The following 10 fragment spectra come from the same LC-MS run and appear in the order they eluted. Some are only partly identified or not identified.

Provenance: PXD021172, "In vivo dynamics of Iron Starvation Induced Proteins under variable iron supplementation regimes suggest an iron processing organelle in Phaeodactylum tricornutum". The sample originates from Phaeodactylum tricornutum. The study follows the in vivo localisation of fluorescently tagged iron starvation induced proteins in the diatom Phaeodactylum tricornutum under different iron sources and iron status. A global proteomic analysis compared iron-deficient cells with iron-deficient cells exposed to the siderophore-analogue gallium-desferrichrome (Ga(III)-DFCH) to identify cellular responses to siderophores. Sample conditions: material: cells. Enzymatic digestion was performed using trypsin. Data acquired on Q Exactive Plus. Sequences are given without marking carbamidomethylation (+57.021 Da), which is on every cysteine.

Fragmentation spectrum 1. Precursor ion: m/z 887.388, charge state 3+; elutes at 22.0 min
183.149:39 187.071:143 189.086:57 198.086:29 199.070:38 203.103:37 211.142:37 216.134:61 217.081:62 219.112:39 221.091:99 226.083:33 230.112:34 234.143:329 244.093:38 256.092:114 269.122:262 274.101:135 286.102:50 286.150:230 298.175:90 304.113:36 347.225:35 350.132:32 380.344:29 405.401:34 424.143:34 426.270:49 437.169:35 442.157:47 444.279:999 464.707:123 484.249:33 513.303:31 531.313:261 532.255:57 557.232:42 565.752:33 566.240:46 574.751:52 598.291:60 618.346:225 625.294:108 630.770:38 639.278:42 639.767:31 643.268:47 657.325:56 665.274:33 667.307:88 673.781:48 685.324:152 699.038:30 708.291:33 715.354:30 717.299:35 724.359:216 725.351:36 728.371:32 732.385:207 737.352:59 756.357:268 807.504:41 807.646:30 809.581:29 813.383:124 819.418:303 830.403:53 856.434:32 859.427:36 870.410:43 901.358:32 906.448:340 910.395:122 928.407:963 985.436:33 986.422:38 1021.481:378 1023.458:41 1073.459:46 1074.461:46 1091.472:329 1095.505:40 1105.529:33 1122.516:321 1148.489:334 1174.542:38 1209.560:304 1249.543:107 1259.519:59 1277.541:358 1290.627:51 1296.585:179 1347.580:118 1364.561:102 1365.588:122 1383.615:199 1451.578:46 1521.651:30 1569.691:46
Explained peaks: no ion series assigned
Best candidate: no peptide assigned

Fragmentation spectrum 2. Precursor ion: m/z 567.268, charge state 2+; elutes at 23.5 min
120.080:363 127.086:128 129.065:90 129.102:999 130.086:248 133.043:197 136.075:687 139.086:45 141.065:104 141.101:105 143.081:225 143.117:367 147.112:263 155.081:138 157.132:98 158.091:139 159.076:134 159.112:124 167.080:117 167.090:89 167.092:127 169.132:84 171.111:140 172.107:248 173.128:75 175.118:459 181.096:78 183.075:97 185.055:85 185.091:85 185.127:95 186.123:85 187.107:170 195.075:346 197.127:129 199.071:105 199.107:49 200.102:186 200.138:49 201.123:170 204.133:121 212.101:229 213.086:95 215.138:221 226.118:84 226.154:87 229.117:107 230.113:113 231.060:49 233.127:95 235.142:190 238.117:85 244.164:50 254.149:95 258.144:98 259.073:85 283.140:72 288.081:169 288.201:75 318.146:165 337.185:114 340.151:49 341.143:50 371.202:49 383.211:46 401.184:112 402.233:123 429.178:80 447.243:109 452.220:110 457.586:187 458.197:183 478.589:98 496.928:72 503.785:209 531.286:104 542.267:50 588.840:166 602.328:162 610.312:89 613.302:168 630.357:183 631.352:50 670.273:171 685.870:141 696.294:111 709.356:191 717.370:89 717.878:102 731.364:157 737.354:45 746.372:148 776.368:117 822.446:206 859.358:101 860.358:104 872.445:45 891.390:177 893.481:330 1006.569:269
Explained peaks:
175.118: y1 +R
288.201: y2 +L
531.286: y4 +NE
602.328: y5 +A
731.364: y6 +E
891.390: y7 +C
158.091: y1-NH3
215.138: a2
133.043: immonium C(cam)
Best candidate: EICEANELR
Probability correct: 0.90
Lower-ranked matches: -

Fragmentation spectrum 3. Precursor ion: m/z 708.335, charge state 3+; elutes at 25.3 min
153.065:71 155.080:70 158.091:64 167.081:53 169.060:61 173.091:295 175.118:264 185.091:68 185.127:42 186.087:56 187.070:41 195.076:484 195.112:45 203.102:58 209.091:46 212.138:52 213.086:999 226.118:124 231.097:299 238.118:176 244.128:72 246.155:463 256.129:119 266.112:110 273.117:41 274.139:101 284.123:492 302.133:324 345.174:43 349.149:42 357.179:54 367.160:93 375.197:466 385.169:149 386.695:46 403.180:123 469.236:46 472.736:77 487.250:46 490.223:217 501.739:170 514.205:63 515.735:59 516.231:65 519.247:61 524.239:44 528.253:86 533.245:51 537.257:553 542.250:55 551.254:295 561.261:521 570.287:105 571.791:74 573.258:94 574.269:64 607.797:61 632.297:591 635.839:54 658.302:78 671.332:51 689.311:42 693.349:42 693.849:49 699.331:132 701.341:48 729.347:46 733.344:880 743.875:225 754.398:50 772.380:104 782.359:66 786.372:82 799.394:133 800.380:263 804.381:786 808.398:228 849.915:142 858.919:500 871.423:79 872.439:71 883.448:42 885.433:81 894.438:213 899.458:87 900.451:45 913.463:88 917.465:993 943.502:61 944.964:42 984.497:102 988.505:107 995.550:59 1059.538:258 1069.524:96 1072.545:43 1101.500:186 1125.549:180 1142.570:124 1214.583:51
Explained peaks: no ion series assigned
Best candidate: unidentified

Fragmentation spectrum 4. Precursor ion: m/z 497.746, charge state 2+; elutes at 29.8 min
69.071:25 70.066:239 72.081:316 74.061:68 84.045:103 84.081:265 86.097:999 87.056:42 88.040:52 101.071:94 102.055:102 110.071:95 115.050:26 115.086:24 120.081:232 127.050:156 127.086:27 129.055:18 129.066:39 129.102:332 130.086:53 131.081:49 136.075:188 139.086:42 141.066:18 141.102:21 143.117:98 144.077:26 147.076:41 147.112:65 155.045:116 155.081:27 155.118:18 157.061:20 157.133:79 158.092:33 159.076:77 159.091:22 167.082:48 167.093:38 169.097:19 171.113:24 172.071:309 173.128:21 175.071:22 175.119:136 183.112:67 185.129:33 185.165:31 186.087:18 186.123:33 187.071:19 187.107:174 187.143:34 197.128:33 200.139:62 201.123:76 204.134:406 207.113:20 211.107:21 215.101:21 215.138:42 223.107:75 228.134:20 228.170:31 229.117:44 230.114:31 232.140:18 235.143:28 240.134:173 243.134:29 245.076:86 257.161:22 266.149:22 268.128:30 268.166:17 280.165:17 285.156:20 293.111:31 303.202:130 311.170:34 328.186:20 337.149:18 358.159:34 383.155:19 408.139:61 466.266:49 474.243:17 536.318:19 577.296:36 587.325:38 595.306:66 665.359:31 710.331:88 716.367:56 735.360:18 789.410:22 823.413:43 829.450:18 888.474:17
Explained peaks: no ion series assigned
Best candidate: no reliable match

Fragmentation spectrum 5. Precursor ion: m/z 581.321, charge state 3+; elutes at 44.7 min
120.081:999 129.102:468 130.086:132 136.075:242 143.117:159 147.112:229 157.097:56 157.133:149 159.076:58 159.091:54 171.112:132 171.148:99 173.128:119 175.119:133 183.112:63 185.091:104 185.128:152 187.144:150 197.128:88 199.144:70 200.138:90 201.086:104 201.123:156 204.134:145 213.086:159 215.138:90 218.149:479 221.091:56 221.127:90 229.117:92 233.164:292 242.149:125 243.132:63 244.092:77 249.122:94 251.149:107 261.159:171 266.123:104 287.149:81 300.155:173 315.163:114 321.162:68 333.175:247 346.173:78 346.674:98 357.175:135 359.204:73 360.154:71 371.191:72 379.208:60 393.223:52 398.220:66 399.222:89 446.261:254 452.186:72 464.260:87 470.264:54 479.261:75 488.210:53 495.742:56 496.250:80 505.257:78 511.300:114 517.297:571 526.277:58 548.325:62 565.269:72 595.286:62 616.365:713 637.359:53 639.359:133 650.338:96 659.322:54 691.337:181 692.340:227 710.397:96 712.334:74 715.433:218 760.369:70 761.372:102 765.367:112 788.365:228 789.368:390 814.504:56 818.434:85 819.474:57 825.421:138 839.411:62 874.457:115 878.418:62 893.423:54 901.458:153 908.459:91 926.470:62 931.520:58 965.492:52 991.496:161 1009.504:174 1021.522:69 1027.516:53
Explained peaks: no ion series assigned
Best candidate: unassigned

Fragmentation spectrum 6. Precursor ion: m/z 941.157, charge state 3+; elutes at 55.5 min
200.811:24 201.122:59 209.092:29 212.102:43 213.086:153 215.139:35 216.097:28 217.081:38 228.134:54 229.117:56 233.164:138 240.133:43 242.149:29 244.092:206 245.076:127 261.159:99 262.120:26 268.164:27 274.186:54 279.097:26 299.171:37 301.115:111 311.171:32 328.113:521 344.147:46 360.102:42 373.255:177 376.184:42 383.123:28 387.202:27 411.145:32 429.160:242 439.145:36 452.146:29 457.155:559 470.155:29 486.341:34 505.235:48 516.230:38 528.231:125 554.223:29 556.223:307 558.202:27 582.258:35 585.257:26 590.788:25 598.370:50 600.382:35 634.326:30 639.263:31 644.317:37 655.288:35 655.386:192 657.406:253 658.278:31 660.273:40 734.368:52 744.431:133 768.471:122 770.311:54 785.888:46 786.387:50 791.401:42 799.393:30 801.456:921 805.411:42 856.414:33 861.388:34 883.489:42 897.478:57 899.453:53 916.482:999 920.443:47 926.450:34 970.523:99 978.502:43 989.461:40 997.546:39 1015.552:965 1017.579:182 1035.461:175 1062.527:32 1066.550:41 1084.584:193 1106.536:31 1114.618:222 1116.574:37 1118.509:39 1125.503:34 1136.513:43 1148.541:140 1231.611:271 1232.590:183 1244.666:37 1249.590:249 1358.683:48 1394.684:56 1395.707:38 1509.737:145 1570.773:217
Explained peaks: no ion series assigned
Best candidate: unknown
A peptide near this m/z would explain some peaks: IFDEKTADDLTPDDEVVDGSGNIVVR, charge 3, m/z 940.45; its peaks: b2 261.159, y2 274.186, y3 373.255, b3 376.184, y4 486.341, y5 600.382, y6 657.406, b6 734.368, y7 744.431, y8 801.456, b7 805.411, y9 916.482, b8 920.443, y10 1015.552, b9 1035.461, y11 1114.618, b10 1148.541, b11 1249.590, y13 1358.683, y15 1570.773

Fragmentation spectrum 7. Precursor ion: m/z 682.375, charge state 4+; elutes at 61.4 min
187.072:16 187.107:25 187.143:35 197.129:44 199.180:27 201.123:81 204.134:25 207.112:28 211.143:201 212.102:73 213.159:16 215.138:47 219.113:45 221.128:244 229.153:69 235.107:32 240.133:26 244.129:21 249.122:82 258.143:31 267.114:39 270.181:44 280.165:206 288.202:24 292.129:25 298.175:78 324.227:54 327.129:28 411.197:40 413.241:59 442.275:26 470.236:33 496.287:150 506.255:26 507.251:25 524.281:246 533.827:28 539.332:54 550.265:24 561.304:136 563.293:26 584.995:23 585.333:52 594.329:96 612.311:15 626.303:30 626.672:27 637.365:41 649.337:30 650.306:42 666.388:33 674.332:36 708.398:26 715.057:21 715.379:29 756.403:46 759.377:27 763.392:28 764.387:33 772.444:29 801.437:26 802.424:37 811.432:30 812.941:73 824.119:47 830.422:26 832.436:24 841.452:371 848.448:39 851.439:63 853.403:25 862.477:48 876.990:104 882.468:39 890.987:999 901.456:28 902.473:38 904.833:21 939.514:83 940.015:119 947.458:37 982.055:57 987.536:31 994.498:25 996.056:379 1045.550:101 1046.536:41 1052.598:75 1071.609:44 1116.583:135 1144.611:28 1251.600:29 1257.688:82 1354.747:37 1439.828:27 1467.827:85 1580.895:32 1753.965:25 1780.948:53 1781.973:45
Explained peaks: no ion series assigned
Best candidate: no peptide assigned

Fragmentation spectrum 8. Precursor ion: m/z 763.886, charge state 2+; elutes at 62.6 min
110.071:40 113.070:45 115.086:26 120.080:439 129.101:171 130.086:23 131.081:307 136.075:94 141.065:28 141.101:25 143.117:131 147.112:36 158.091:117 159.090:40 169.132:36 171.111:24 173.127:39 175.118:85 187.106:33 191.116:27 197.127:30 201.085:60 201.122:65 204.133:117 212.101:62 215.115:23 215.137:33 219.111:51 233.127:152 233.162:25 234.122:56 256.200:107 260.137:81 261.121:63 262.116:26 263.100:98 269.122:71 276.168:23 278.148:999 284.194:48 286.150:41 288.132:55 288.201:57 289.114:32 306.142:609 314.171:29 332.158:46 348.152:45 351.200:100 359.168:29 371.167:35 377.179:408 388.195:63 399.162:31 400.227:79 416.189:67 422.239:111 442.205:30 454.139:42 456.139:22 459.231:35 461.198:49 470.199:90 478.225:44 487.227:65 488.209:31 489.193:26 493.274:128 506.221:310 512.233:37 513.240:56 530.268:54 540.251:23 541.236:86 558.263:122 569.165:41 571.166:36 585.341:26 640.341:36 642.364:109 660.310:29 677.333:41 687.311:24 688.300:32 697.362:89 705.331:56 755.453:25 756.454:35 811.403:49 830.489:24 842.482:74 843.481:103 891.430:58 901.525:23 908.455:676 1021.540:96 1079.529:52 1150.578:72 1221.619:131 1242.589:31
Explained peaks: no ion series assigned
Best candidate: no reliable match

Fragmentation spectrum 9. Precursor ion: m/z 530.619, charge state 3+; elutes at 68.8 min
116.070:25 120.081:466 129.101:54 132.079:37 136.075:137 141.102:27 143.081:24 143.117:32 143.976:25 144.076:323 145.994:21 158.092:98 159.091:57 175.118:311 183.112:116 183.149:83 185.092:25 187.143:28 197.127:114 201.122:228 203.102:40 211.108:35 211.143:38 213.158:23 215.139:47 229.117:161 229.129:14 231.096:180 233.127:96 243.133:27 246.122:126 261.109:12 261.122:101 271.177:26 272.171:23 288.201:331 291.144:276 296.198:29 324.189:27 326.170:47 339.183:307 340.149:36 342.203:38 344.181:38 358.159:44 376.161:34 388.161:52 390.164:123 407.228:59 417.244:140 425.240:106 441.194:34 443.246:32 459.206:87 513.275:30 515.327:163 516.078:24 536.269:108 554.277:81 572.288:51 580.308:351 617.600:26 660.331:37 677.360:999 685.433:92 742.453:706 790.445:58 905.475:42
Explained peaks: no ion series assigned
Best candidate: not identified

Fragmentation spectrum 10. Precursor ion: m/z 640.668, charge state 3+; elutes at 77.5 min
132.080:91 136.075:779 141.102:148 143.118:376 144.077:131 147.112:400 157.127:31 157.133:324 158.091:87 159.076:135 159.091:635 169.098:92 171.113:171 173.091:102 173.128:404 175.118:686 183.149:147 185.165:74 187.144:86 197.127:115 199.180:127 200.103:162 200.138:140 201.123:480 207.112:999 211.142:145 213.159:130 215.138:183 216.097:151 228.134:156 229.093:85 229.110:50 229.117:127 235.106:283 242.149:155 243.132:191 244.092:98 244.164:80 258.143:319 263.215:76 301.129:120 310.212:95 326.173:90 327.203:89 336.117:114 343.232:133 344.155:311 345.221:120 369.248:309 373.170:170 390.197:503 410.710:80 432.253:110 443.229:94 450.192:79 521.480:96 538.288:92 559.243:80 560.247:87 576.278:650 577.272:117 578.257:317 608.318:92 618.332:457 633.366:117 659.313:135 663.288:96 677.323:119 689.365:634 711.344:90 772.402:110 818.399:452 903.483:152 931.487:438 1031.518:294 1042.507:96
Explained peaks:
175.118: y1 +R
345.221: y3 +AV
432.253: y4 +S
618.332: y5 +W
1031.518: y10
229.117: b2 +EV
663.288: b6
158.091: y1-NH3
443.229: y8-H2O²⁺
201.123: a2
242.149: internal IGA
244.092: internal GAD
258.143: internal SAV
336.117: internal YGD
136.075: immonium Y
159.091: immonium W
Best candidate: EVYGDVLIGADGIWSAVR
Probability correct: 0.90
Lower-ranked matches: -